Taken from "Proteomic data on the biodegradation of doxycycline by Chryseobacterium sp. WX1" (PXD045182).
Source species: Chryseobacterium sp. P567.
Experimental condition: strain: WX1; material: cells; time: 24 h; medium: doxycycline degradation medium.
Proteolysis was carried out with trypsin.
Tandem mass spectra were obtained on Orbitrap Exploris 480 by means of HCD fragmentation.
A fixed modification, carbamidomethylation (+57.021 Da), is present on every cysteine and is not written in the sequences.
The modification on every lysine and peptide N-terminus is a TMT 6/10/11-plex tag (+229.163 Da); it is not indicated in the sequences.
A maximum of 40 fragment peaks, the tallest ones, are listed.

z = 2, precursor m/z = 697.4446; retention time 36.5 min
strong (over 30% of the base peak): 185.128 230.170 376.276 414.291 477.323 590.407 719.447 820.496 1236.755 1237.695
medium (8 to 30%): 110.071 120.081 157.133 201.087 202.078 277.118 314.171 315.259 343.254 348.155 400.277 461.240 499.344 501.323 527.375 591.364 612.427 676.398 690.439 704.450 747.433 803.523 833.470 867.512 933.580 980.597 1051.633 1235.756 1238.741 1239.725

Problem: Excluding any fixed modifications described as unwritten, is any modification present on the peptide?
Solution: Negative.

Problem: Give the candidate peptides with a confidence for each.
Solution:
1. IALYLSQK 99%

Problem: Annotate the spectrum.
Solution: 376.276 y1; 591.364 y3; 704.450 y4; 867.512 y5; 980.597 y6; 1051.633 y7; 343.254 b1; 414.291 b2; 527.375 b3; 690.439 b4; 803.523 b5; 315.259 a1; 230.170 whole tag

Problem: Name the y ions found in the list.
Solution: y1, y3, y4, y5, y6 and y7.

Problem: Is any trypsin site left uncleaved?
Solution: No, none.